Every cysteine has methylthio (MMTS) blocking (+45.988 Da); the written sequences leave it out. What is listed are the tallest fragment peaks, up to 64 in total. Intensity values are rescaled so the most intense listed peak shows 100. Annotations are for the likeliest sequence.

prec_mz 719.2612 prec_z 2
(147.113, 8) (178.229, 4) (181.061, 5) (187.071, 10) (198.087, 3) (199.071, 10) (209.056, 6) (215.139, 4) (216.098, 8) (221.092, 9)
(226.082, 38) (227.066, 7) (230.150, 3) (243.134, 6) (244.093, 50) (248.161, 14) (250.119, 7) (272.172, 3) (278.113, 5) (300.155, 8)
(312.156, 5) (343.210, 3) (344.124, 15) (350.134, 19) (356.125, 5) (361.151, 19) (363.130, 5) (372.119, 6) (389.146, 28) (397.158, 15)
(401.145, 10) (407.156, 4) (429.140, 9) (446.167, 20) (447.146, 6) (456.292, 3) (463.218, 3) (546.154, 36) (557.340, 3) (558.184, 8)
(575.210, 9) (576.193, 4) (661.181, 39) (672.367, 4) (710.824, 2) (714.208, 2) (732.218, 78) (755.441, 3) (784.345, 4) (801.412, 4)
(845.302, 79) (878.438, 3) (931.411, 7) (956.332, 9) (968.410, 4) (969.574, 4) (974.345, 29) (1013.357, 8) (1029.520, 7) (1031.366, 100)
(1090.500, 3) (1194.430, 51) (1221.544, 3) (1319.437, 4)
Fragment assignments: y_1 147.113 | y_2 248.161 | y_3 397.158 | y_4 546.154 | y_5 661.181 | y_6 732.218 | y_7 845.302 | y_8 974.345 | y_9 1031.366 | y_10 1194.430 | b_2 244.093 | b_3 407.156 | y_2-18 230.150 | y_6-18 714.208 | y_8-18 956.332 | y_9-18 1013.357 | b_2-18 226.082 | b_2-17 227.066 | b_3-18 389.146 | b_4-18 446.167 | b_5-18 575.210 | b_5-17 576.193 | a_2 216.098 | int GE 187.071 | int EL-28 215.139 | int YG 221.092 | int EL 243.134 | int NY-28 250.119 | int NY 278.113 | int GEL 300.155 | int YGE 350.134 | int YGEL 463.218
Top candidate: ENYGELADCCTK (very strong, 99%)
Mods: only the fixed ones
Formula: C56H88N14O22S4
Monoisotopic mass: 1436.5080 Da
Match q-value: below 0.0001
Source protein: Albumin (Alb, P07724)
Protein positions: 106-117
Order not fixed by the main ion series: E1-N2

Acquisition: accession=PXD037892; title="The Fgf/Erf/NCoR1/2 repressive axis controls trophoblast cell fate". In terms of species, the sample is from Mus musculus. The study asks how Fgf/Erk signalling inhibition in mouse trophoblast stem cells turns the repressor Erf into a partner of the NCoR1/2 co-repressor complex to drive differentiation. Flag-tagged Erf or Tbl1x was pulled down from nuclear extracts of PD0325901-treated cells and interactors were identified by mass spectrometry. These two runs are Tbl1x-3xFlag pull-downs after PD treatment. Digestion of the proteins employed trypsin. Peptides were fragmented with HCD.